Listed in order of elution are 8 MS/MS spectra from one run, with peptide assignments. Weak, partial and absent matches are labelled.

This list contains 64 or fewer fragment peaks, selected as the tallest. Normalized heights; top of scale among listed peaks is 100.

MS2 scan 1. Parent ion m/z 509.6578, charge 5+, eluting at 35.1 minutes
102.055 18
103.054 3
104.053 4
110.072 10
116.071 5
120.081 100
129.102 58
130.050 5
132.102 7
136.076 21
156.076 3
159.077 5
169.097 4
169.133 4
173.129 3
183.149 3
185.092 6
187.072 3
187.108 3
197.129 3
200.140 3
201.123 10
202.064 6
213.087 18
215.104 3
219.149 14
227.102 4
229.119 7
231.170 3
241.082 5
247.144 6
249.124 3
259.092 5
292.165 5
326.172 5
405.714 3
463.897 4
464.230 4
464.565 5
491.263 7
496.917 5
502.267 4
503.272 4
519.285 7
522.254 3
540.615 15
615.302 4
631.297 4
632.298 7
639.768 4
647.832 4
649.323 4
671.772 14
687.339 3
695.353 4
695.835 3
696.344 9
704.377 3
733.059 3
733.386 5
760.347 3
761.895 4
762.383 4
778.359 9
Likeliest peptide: YKVEEEFPDLSKHNNHM[+15.9949]AKVL
Confidence: 90%
Elemental formula: C113H174N30O35S; Error: +1.9 ppm; Cleavages seen: 9 of 20; Precursor neutral mass: 2543.253 Da
Explained peaks:
102.055 18 imm. E
103.054 3 n/a
104.053 4 imm. M
110.072 10 imm. H
116.071 5 n/a
120.081 100 imm. F
129.102 58 n/a
130.050 5 n/a
132.102 7 y_1+
136.076 21 imm. Y
156.076 3 n/a
159.077 5 n/a
169.097 4 n/a
169.133 4 n/a
173.129 3 n/a
183.149 3 n/a
185.092 6 n/a
187.072 3 n/a
187.108 3 n/a
197.129 3 n/a
200.140 3 n/a
201.123 10 n/a
202.064 6 n/a
213.087 18 n/a
215.104 3 n/a
219.149 14 n/a
227.102 4 n/a
229.119 7 n/a
231.170 3 y_2+
241.082 5 n/a
247.144 6 n/a
249.124 3 n/a
259.092 5 n/a
292.165 5 b_2+
326.172 5 int. PDL
405.714 3 n/a
463.897 4 n/a
464.230 4 n/a
464.565 5 n/a
491.263 7 n/a
496.917 5 n/a
502.267 4 b_4-H2O+
503.272 4 n/a
519.285 7 n/a
522.254 3 n/a
540.615 15 y_14+++
615.302 4 n/a
631.297 4 b_5-H2O+
632.298 7 b_5-NH3+
639.768 4 n/a
647.832 4 y_11++
649.323 4 b_5+
671.772 14 n/a
687.339 3 n/a
695.353 4 n/a
695.835 3 n/a
696.344 9 n/a
704.377 3 y_12++
733.059 3 n/a
733.386 5 n/a
760.347 3 b_6-H2O+
761.895 4 y_13++
762.383 4 n/a
778.359 9 b_6+

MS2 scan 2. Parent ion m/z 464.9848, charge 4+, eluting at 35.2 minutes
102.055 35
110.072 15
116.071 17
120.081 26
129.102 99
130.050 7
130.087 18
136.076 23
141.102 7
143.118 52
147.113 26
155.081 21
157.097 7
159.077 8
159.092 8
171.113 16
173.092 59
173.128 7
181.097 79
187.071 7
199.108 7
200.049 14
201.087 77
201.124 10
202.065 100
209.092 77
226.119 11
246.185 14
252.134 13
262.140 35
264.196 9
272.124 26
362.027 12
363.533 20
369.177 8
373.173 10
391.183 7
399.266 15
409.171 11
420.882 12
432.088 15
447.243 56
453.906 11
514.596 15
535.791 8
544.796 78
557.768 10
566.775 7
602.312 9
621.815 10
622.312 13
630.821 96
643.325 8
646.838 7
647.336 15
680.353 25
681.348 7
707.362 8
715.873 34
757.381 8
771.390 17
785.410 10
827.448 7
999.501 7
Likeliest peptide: EPAEAVGDWRKNIEDK
Confidence: 99%
Elemental formula: C80H125N23O28; Error: +2.0 ppm; Cleavages seen: 8 of 15; Precursor neutral mass: 1855.910 Da
Explained peaks:
102.055 35 a_1+
110.072 15 n/a
116.071 17 n/a
120.081 26 n/a
129.102 99 y_1-H2O+
130.050 7 n/a
130.087 18 y_1-NH3+
136.076 23 n/a
141.102 7 n/a
143.118 52 n/a
147.113 26 y_1+
155.081 21 n/a
157.097 7 n/a
159.077 8 n/a
159.092 8 imm. W
171.113 16 n/a
173.092 59 n/a
173.128 7 n/a
181.097 79 n/a
187.071 7 n/a
199.108 7 a_2+
200.049 14 n/a
201.087 77 n/a
201.124 10 n/a
202.065 100 n/a
209.092 77 b_2-H2O+
226.119 11 n/a
246.185 14 n/a
252.134 13 n/a
262.140 35 y_2+
264.196 9 n/a
272.124 26 int. AEA
362.027 12 n/a
363.533 20 y_8+++
369.177 8 int. PAEA
373.173 10 y_3-H2O+
391.183 7 y_3+
399.266 15 n/a
409.171 11 b_4-H2O+
420.882 12 y_10+++
432.088 15 n/a
447.243 56 n/a
453.906 11 y_11+++
514.596 15 n/a
535.791 8 y_8-H2O++
544.796 78 y_8++
557.768 10 n/a
566.775 7 n/a
602.312 9 y_9++
621.815 10 y_10-H2O++
622.312 13 y_10-NH3++
630.821 96 y_10++
643.325 8 n/a
646.838 7 n/a
647.336 15 n/a
680.353 25 y_11++
681.348 7 n/a
707.362 8 y_12-NH3++
715.873 34 y_12++
757.381 8 n/a
771.390 17 y_13-H2O++
785.410 10 n/a
827.448 7 n/a
999.501 7 n/a

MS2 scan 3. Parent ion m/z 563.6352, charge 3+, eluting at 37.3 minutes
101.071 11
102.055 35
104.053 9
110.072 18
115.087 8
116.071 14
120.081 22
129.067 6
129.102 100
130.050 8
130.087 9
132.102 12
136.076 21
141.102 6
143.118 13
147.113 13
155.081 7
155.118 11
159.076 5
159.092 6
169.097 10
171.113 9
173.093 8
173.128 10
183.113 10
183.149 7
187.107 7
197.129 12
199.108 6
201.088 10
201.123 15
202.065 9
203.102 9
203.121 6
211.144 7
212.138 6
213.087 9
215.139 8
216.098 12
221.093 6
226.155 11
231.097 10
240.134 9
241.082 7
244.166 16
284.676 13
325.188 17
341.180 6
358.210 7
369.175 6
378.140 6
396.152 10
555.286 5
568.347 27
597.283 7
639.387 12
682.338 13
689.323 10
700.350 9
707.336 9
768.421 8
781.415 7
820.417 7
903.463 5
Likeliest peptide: EEHPTLLTEAPLNPK
Confidence: 99%
Elemental formula: C75H121N19O25; Error: +3.4 ppm; Cleavages seen: 9 of 14; Precursor neutral mass: 1687.884 Da
Explained peaks:
101.071 11 n/a
102.055 35 a_1+
104.053 9 n/a
110.072 18 imm. H
115.087 8 n/a
116.071 14 n/a
120.081 22 n/a
129.067 6 n/a
129.102 100 y_1-H2O+
130.050 8 n/a
130.087 9 y_1-NH3+
132.102 12 n/a
136.076 21 n/a
141.102 6 n/a
143.118 13 n/a
147.113 13 y_1+
155.081 7 n/a
155.118 11 n/a
159.076 5 n/a
159.092 6 n/a
169.097 10 n/a
171.113 9 n/a
173.093 8 n/a
173.128 10 n/a
183.113 10 n/a
183.149 7 n/a
187.107 7 n/a
197.129 12 n/a
199.108 6 n/a
201.088 10 n/a
201.123 15 n/a
202.065 9 n/a
203.102 9 n/a
203.121 6 n/a
211.144 7 n/a
212.138 6 n/a
213.087 9 n/a
215.139 8 n/a
216.098 12 n/a
221.093 6 n/a
226.155 11 y_2-H2O+
231.097 10 a_2+
240.134 9 n/a
241.082 7 b_2-H2O+
244.166 16 y_2+
284.676 13 y_5++
325.188 17 int. PLN
341.180 6 y_3-NH3+
358.210 7 y_3+
369.175 6 n/a
378.140 6 b_3-H2O+
396.152 10 b_3+
555.286 5 n/a
568.347 27 y_5+
597.283 7 n/a
639.387 12 y_6+
682.338 13 n/a
689.323 10 b_6-H2O+
700.350 9 n/a
707.336 9 b_6+
768.421 8 y_7+
781.415 7 n/a
820.417 7 b_7+
903.463 5 b_8-H2O+

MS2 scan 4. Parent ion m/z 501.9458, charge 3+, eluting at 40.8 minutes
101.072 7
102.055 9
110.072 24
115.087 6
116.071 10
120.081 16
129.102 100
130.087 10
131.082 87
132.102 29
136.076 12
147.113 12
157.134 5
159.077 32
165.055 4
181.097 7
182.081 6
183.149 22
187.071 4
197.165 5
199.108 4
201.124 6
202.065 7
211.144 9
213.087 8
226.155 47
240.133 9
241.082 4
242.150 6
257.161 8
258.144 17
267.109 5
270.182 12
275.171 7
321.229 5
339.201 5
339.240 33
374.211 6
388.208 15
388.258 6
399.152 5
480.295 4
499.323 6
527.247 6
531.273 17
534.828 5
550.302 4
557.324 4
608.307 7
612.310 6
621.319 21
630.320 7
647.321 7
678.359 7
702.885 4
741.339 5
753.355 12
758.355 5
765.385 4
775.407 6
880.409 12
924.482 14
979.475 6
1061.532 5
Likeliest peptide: ELRVAPEEHPTLL
Confidence: 90%
Elemental formula: C67H110N18O21; Error: +4.2 ppm; Cleavages seen: 4 of 12; Precursor neutral mass: 1502.816 Da
Explained peaks:
101.072 7 n/a
102.055 9 a_1+
110.072 24 imm. H
115.087 6 n/a
116.071 10 n/a
120.081 16 n/a
129.102 100 n/a
130.087 10 n/a
131.082 87 n/a
132.102 29 y_1+
136.076 12 n/a
147.113 12 n/a
157.134 5 n/a
159.077 32 n/a
165.055 4 n/a
181.097 7 n/a
182.081 6 n/a
183.149 22 n/a
187.071 4 n/a
197.165 5 n/a
199.108 4 n/a
201.124 6 n/a
202.065 7 n/a
211.144 9 n/a
213.087 8 n/a
226.155 47 n/a
240.133 9 n/a
241.082 4 n/a
242.150 6 n/a
257.161 8 n/a
258.144 17 n/a
267.109 5 n/a
270.182 12 n/a
275.171 7 n/a
321.229 5 n/a
339.201 5 n/a
339.240 33 n/a
374.211 6 n/a
388.208 15 n/a
388.258 6 n/a
399.152 5 n/a
480.295 4 b_4-H2O+
499.323 6 n/a
527.247 6 n/a
531.273 17 b_9++
534.828 5 n/a
550.302 4 n/a
557.324 4 n/a
608.307 7 n/a
612.310 6 n/a
621.319 21 b_11-H2O++
630.320 7 b_11++
647.321 7 n/a
678.359 7 b_12-NH3++
702.885 4 n/a
741.339 5 n/a
753.355 12 n/a
758.355 5 n/a
765.385 4 n/a
775.407 6 n/a
880.409 12 n/a
924.482 14 b_8+
979.475 6 n/a
1061.532 5 b_9+

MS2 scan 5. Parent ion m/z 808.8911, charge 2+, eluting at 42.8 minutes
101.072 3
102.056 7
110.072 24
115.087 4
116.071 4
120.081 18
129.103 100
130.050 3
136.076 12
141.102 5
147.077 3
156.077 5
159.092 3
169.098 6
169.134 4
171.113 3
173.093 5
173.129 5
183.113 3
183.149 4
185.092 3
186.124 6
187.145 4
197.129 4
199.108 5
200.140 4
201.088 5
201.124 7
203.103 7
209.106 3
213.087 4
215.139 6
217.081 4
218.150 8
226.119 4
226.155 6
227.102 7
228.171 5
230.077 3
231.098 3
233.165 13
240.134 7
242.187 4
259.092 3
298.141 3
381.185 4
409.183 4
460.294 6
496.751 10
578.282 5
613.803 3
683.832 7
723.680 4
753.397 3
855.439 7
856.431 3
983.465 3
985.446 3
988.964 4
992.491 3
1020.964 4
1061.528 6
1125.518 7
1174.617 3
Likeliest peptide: AEAHFSLVHYAGTVD
Confidence: 99%
Elemental formula: C73H105N19O23; Error: +2.8 ppm; Cleavages seen: 7 of 14; Precursor neutral mass: 1615.768 Da
Explained peaks:
101.072 3 n/a
102.056 7 imm. E
110.072 24 imm. H
115.087 4 n/a
116.071 4 n/a
120.081 18 imm. F
129.103 100 n/a
130.050 3 n/a
136.076 12 imm. Y
141.102 5 n/a
147.077 3 n/a
156.077 5 n/a
159.092 3 n/a
169.098 6 n/a
169.134 4 n/a
171.113 3 n/a
173.093 5 a_2+
173.129 5 n/a
183.113 3 n/a
183.149 4 n/a
185.092 3 n/a
186.124 6 n/a
187.145 4 n/a
197.129 4 n/a
199.108 5 n/a
200.140 4 n/a
201.088 5 b_2+
201.124 7 n/a
203.103 7 n/a
209.106 3 n/a
213.087 4 n/a
215.139 6 n/a
217.081 4 n/a
218.150 8 n/a
226.119 4 n/a
226.155 6 n/a
227.102 7 n/a
228.171 5 n/a
230.077 3 n/a
231.098 3 n/a
233.165 13 n/a
240.134 7 n/a
242.187 4 n/a
259.092 3 n/a
298.141 3 n/a
381.185 4 n/a
409.183 4 b_4+
460.294 6 n/a
496.751 10 b_9++
578.282 5 b_10++
613.803 3 b_11++
683.832 7 b_13-H2O++
723.680 4 n/a
753.397 3 n/a
855.439 7 b_8+
856.431 3 n/a
983.465 3 n/a
985.446 3 n/a
988.964 4 n/a
992.491 3 b_9+
1020.964 4 n/a
1061.528 6 y_10+
1125.518 7 n/a
1174.617 3 n/a

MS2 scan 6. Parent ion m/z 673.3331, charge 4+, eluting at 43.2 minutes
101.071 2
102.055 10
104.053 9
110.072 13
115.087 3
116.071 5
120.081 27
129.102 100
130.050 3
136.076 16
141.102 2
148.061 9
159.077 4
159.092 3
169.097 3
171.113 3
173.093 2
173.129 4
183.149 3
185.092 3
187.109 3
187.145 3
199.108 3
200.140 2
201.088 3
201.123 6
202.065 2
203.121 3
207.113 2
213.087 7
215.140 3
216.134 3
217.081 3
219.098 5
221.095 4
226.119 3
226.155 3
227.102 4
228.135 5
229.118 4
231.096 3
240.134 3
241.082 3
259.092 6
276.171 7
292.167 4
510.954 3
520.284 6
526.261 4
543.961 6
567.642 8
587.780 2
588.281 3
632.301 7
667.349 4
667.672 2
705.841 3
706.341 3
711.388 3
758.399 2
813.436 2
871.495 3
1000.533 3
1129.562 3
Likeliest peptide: FKLNYKVEEEFPDLSKHNNHMA
Confidence: 60%
Precursor neutral mass: 2689.303 Da
Explained peaks:
101.071 2 n/a
102.055 10 imm. E
104.053 9 imm. M
110.072 13 imm. H
115.087 3 n/a
116.071 5 n/a
120.081 27 imm. F
129.102 100 n/a
130.050 3 n/a
136.076 16 imm. Y
141.102 2 n/a
148.061 9 n/a
159.077 4 n/a
159.092 3 n/a
169.097 3 n/a
171.113 3 n/a
173.093 2 n/a
173.129 4 n/a
183.149 3 n/a
185.092 3 n/a
187.109 3 n/a
187.145 3 n/a
199.108 3 n/a
200.140 2 n/a
201.088 3 n/a
201.123 6 n/a
202.065 2 n/a
203.121 3 n/a
207.113 2 n/a
213.087 7 n/a
215.140 3 n/a
216.134 3 n/a
217.081 3 n/a
219.098 5 n/a
221.095 4 y_2+
226.119 3 n/a
226.155 3 n/a
227.102 4 n/a
228.135 5 n/a
229.118 4 n/a
231.096 3 n/a
240.134 3 n/a
241.082 3 n/a
259.092 6 n/a
276.171 7 b_2+
292.167 4 n/a
510.954 3 n/a
520.284 6 n/a
526.261 4 y_9++
543.961 6 n/a
567.642 8 n/a
587.780 2 n/a
588.281 3 n/a
632.301 7 y_11++
667.349 4 n/a
667.672 2 n/a
705.841 3 y_12++
706.341 3 y_12++ isotope
711.388 3 n/a
758.399 2 n/a
813.436 2 n/a
871.495 3 n/a
1000.533 3 n/a
1129.562 3 n/a

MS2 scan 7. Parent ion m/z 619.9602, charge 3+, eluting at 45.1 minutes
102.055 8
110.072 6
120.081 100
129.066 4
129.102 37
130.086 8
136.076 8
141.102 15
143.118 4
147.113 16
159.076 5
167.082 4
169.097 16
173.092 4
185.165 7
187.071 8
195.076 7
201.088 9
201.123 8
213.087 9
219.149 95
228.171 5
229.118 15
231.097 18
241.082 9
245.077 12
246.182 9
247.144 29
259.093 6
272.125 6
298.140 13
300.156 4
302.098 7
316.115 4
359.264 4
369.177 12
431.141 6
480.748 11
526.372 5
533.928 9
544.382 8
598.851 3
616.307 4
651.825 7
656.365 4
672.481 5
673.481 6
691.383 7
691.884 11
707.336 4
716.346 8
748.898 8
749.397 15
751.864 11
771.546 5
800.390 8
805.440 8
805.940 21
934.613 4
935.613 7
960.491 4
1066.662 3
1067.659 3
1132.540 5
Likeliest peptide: EEPAEAVGDWRKNIED
Confidence: 90%
Elemental formula: C79H120N22O30; Error: +2.5 ppm; Cleavages seen: 7 of 15; Precursor neutral mass: 1856.859 Da
Explained peaks:
102.055 8 a_1+
110.072 6 n/a
120.081 100 n/a
129.066 4 n/a
129.102 37 n/a
130.086 8 n/a
136.076 8 n/a
141.102 15 n/a
143.118 4 n/a
147.113 16 n/a
159.076 5 n/a
167.082 4 n/a
169.097 16 n/a
173.092 4 n/a
185.165 7 n/a
187.071 8 n/a
195.076 7 n/a
201.088 9 n/a
201.123 8 n/a
213.087 9 n/a
219.149 95 n/a
228.171 5 n/a
229.118 15 n/a
231.097 18 a_2+
241.082 9 b_2-H2O+
245.077 12 y_2-H2O+
246.182 9 n/a
247.144 29 n/a
259.093 6 b_2+
272.125 6 n/a
298.140 13 n/a
300.156 4 n/a
302.098 7 n/a
316.115 4 n/a
359.264 4 n/a
369.177 12 n/a
431.141 6 n/a
480.748 11 y_7++
526.372 5 n/a
533.928 9 y_14+++
544.382 8 n/a
598.851 3 n/a
616.307 4 y_10++
651.825 7 y_11++
656.365 4 n/a
672.481 5 n/a
673.481 6 n/a
691.383 7 n/a
691.884 11 n/a
707.336 4 y_12-H2O++
716.346 8 y_12++
748.898 8 n/a
749.397 15 n/a
751.864 11 y_13++
771.546 5 n/a
800.390 8 y_14++
805.440 8 n/a
805.940 21 n/a
934.613 4 n/a
935.613 7 n/a
960.491 4 y_7+
1066.662 3 n/a
1067.659 3 n/a
1132.540 5 y_9+

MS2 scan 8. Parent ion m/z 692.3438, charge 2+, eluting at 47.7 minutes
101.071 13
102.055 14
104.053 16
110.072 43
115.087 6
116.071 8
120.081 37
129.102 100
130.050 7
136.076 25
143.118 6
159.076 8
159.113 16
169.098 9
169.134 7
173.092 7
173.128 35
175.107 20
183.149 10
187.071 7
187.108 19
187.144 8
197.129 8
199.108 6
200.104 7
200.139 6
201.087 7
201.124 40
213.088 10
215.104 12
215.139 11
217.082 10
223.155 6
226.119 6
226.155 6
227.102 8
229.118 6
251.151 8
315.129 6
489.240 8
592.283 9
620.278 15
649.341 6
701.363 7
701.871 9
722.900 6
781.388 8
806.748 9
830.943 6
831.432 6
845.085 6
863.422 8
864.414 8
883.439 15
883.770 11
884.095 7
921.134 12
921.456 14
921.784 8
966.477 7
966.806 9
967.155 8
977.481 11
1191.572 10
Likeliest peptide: VDNPGHPFIMTVG
Confidence: 90%
Elemental formula: C62H94N16O18S; Error: +5.6 ppm; Cleavages seen: 5 of 12; Precursor neutral mass: 1382.673 Da
Explained peaks:
101.071 13 n/a
102.055 14 n/a
104.053 16 imm. M
110.072 43 imm. H
115.087 6 n/a
116.071 8 n/a
120.081 37 imm. F
129.102 100 n/a
130.050 7 n/a
136.076 25 n/a
143.118 6 n/a
159.076 8 n/a
159.113 16 n/a
169.098 9 n/a
169.134 7 n/a
173.092 7 n/a
173.128 35 n/a
175.107 20 y_2+
183.149 10 n/a
187.071 7 n/a
187.108 19 a_2+
187.144 8 n/a
197.129 8 n/a
199.108 6 n/a
200.104 7 n/a
200.139 6 n/a
201.087 7 n/a
201.124 40 n/a
213.088 10 n/a
215.104 12 b_2+
215.139 11 n/a
217.082 10 n/a
223.155 6 n/a
226.119 6 n/a
226.155 6 n/a
227.102 8 n/a
229.118 6 n/a
251.151 8 n/a
315.129 6 n/a
489.240 8 b_9++
592.283 9 a_6+
620.278 15 b_6+
649.341 6 y_6-H2O+
701.363 7 n/a
701.871 9 n/a
722.900 6 n/a
781.388 8 n/a
806.748 9 n/a
830.943 6 n/a
831.432 6 n/a
845.085 6 n/a
863.422 8 n/a
864.414 8 b_8+
883.439 15 y_8-H2O+
883.770 11 n/a
884.095 7 n/a
921.134 12 n/a
921.456 14 n/a
921.784 8 n/a
966.477 7 n/a
966.806 9 n/a
967.155 8 n/a
977.481 11 b_9+
1191.572 10 b_11-H2O+

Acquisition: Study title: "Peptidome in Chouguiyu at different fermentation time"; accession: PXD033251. Sample organism: Siniperca chuatsi. The study profiles the peptidome of Chouguiyu, a traditional fermented mandarin fish, after 0, 4 and 8 days of fermentation, with three samples per time point. It aims to identify ACE inhibitory peptides, their precursor proteins, and the microbes whose proteases may form them. Peptides analyzed as is, no protease digest. Spectra were acquired by HCD fragmentation; the instrument was Q Exactive HF.